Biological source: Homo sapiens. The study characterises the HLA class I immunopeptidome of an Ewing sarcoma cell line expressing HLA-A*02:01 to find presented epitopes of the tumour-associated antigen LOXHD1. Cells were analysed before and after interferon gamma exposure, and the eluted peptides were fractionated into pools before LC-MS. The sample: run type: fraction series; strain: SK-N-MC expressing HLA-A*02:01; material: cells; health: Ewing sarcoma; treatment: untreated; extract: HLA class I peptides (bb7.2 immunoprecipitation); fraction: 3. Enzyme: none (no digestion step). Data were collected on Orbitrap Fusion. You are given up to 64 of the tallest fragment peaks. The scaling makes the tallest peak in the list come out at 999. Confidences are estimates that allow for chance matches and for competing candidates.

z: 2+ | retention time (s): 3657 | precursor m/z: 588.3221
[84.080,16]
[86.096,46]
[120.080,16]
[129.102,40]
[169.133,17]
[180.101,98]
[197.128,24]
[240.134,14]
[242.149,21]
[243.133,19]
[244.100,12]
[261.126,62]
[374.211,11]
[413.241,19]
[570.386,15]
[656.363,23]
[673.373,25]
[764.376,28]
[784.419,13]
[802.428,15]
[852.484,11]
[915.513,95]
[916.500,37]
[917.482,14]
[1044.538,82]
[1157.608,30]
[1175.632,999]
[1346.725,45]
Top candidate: LM[Oxidation]LEEKGVQL
How sure: 0.90
Next best: none close
Mods: oxidation on M2; Chemical formula: C51H90N12O17S; Theoretical neutral mass: 1174.6268 Da; Precursor mass error: +2.5 ppm; Bonds covered: 3 of 9; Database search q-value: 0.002; Protein match: Alanine--tRNA ligase, mitochondrial (AARS2, Q5JTZ9); Species: Homo sapiens; Observed mass: 1174.630 Da
Peak annotations: 84.08 (Imm-K-NH3), 86.10 (Imm-L/I), 197.13 (b(2)-CH4SO), 242.15 (y(2)-H2O), 243.13 (y(2)-NH3), 261.13 (b(2)), 374.21 (b(3)), 656.36 (y(6)-NH3), 784.42 (y(7)-H2O), 802.43 (y(7)), 852.48 (b(8)-CH4SO), 915.51 (y(8)), 1044.54 (b(9)), 1175.63 (precursor)